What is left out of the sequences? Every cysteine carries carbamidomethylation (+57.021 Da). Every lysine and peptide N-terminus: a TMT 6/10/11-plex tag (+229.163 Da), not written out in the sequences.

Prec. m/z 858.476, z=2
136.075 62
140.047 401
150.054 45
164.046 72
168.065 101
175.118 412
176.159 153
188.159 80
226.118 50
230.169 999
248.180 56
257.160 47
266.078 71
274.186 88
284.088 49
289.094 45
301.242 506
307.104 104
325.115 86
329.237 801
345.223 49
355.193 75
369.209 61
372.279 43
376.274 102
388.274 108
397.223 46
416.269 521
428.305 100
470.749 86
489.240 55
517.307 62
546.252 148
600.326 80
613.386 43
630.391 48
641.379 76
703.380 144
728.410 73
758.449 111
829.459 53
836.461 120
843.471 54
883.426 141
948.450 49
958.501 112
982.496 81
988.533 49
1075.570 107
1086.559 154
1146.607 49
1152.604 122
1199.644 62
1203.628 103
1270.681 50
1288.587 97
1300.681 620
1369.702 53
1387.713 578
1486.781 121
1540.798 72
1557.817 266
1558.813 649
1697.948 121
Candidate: VSPGASTEQIATAVR
Match confidence: very high, 99%
Alternative assignments: none
Formula: C70[13C]4H127N20[15N]O25; Calculated monoisotopic mass: 1714.9417 Da; Intensity explained: 59%; Bond coverage: 14 of 14; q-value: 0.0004; Protein: VWFA domain-containing protein (NEMVEDRAFT_v1g207953, A7S7E3); Taxon: Nematostella vectensis; Order not fixed by the main ion series: none
Fragment matches: 175.118 = y1, 226.118 = internal PGA, 230.169 = tag ion, 257.160 = y2-NH3, 274.186 = y2, 301.242 = a1, 329.237 = b1, 345.223 = y3, 388.274 = a2, 416.269 = b2, 517.307 = y5, 613.386 = a5, 630.391 = y6, 641.379 = b5, 728.410 = b6, 758.449 = y7, 829.459 = b7, 958.501 = b8, 988.533 = y9, 1075.570 = y10, 1086.559 = b9, 1146.607 = y11, 1199.644 = b10, 1203.628 = y12, 1270.681 = b11, 1300.681 = y13, 1369.702 = y14-H2O, 1387.713 = y14

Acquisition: Source organism: Nematostella vectensis. Enzyme: trypsin. The mass spectrometer was Q Exactive.